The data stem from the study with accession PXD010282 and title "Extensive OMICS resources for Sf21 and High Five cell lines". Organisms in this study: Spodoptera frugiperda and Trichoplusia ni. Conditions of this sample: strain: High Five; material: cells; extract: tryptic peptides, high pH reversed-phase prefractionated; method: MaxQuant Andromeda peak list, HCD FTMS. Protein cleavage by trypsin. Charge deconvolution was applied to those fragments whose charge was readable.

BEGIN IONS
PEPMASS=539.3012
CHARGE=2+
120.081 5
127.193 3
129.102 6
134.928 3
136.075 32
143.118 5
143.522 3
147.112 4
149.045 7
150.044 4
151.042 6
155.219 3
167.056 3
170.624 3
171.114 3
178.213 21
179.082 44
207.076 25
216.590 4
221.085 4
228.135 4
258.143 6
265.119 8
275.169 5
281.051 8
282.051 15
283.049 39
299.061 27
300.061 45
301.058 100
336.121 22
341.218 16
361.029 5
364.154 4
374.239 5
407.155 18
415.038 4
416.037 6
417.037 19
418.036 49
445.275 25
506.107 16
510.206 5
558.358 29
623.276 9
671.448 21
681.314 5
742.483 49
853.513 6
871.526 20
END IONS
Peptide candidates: {"(carb)-YEALLAVQK": "probable, 85%", "other": "outside chance, 15%"}
Mods: carbamylation on the N-terminus
Molecular formula: C49H80N12O15
Error: +1.1 ppm
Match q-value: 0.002
Observed mass: 1076.588 Da
Stretches of unproven order: none
What each peak is:
ion	m/z
y1-H2O	129.102
Imm-Y	136.075
internal AV-CO	143.118
y1	147.112
internal AV	171.114
a1	179.082
b1	207.076
internal VQ	228.135
y2-NH3	258.143
y2	275.169
b2	336.121
y3	374.239
b3	407.155
y4	445.275
y5	558.358
y6	671.448
y7	742.483
y8-H2O	853.513
y8	871.526